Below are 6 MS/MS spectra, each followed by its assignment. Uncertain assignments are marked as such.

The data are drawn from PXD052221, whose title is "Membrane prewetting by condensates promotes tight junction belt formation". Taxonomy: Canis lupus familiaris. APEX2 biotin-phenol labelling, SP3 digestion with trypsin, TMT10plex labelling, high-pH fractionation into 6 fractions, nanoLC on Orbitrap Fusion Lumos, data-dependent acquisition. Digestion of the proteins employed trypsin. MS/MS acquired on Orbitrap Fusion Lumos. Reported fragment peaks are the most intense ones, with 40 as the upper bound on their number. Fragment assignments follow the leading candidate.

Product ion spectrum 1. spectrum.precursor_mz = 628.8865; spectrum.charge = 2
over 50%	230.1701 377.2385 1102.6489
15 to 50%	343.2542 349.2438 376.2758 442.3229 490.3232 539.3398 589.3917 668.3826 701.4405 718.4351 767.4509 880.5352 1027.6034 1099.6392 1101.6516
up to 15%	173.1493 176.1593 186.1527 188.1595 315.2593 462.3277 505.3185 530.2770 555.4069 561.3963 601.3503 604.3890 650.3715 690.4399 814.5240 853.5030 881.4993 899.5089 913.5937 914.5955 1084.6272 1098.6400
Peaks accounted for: no ion series assigned
Call: not identified

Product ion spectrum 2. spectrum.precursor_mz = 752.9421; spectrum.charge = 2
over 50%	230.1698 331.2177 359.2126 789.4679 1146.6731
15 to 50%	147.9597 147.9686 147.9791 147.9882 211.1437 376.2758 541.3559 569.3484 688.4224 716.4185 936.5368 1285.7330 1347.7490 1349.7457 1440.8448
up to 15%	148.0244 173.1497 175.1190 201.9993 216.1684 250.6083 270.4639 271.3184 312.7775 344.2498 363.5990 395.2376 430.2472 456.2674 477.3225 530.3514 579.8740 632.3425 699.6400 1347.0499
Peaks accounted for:
mz,ion
211.1437,internal PL
230.1698,intact tag
331.2177,a1
359.2126,b1
376.2758,y1
395.2376,y5 2+
456.2674,b2
477.3225,y2
541.3559,a3
569.3484,b3
688.4224,a4
716.4185,b4
789.4679,y5
936.5368,y6
1146.6731,y8
Call: [TMT6plex]-EPLFPSQTK[TMT6plex]
Confidence: strong, 85%
Not ruled out: none
Chemical formula: C64[13C]8H115N13[15N]2O19
Order taken from the database: P5-Q7

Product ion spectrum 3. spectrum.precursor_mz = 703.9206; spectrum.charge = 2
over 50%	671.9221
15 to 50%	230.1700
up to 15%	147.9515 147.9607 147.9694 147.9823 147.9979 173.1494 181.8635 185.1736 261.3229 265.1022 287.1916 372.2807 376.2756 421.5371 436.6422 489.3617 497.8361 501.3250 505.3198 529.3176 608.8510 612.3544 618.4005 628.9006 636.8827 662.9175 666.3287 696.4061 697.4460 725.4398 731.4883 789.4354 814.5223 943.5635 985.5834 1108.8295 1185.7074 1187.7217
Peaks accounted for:
mz,ion
230.1700,intact tag
287.1916,b1
372.2807,a2
376.2756,y1
501.3250,a3
505.3198,y2
529.3176,b3
612.3544,b4-CH4SO
618.4005,y3
671.9221,p-CH4SO 2+
725.4398,b5-CH4SO
731.4883,y4
789.4354,b5
814.5223,y5-CH4SO
943.5635,y6-CH4SO
Call: [TMT6plex]-GIEM[Oxidation]LLEK[TMT6plex]
Confidence: strong, 90%
Not ruled out: none
Chemical formula: C57[13C]8H113N11[15N]2O18S
Order taken from the database: I2-E3

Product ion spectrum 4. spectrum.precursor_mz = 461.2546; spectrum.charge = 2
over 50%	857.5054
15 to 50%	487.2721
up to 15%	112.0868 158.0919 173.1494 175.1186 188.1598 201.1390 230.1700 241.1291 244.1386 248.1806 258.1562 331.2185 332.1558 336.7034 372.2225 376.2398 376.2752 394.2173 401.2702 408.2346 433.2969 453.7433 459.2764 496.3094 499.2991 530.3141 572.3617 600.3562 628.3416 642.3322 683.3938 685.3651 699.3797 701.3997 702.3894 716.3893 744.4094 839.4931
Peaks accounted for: no ion series assigned
Call: unidentified

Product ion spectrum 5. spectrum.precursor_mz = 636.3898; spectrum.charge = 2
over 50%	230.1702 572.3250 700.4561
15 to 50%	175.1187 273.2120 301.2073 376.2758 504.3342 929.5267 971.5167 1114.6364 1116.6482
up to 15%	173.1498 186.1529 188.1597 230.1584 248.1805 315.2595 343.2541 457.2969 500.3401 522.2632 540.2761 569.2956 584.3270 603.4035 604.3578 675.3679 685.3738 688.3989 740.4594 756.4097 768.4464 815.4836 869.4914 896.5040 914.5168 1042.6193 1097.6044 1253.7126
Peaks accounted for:
mz,ion
230.1702,intact tag
315.2595,a1
343.2541,b1
376.2758,y1
457.2969,b2
504.3342,y2
572.3250,b3
603.4035,y3
700.4561,y4
768.4464,b5
815.4836,y5
896.5040,b6
929.5267,y6
Call: [TMT6plex]-LNDPVQK[TMT6plex]
Confidence: strong, 95%
Not ruled out: none
Chemical formula: C51[13C]8H100N12[15N]2O16
Order taken from the database: none

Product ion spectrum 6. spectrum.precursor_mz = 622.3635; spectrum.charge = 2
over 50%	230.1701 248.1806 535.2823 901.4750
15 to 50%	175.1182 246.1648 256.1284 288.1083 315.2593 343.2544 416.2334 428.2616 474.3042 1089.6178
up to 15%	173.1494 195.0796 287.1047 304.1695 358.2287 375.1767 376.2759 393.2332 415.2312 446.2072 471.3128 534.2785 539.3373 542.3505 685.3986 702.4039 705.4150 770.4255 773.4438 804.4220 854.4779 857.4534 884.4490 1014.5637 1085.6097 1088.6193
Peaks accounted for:
mz,ion
175.1182,y1
230.1701,intact tag
256.1284,internal PTG
315.2593,a1
343.2544,b1
474.3042,y4
770.4255,b6
804.4220,y8
857.4534,b7
884.4490,y9-NH3
901.4750,y9
Call: [TMT6plex]-IPTGGDSVLR
Confidence: strong, 85%
Not ruled out: none
Chemical formula: C51[13C]4H95N14[15N]O17
Order taken from the database: T3-D6, V8-L9